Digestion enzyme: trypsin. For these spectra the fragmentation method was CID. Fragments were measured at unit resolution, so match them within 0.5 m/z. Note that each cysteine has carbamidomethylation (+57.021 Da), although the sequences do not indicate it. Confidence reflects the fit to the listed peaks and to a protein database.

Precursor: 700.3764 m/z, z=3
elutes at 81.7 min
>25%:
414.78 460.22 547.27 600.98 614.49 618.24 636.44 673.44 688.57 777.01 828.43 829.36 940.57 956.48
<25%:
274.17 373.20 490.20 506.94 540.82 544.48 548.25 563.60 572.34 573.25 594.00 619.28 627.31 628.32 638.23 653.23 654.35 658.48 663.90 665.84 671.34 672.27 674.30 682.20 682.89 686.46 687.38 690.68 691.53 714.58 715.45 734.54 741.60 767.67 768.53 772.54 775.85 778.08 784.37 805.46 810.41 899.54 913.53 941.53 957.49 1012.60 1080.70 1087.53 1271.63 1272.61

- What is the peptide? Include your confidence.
  LNTSAAILEVMGAPLAGTDVR
How sure: 99%
Could also be: none

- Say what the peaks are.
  {"y2+": 274.17, "y4+": 490.20, "y5+": 547.27, "y6+": 618.24, "y8+": 828.43, "y8++": 414.78, "y9+": 899.54, "y10+": 956.48, "y11+": 1087.53, "y11++": 544.48, "y12++": 594.00, "y13++": 658.48, "b7+": 671.34, "b8+": 784.37, "b10+": 1012.60, "b10++": 506.94, "b11++": 572.34, "b12++": 600.98, "b13+": 1271.63, "b13++": 636.44, "b15++": 741.60, "b16++": 777.01, "b17++": 805.46, "y8-H2O+": 810.41, "b7-NH3+": 654.35, "b13-H2O++": 627.31, "b9+ or b19++": 913.53, "y5+ M+1": 548.25, "y6+ M+1": 619.28, "y8+ M+1": 829.36, "y10+ M+1": 957.49, "b13+ M+1": 1272.61}

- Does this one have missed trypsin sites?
  Count: 0.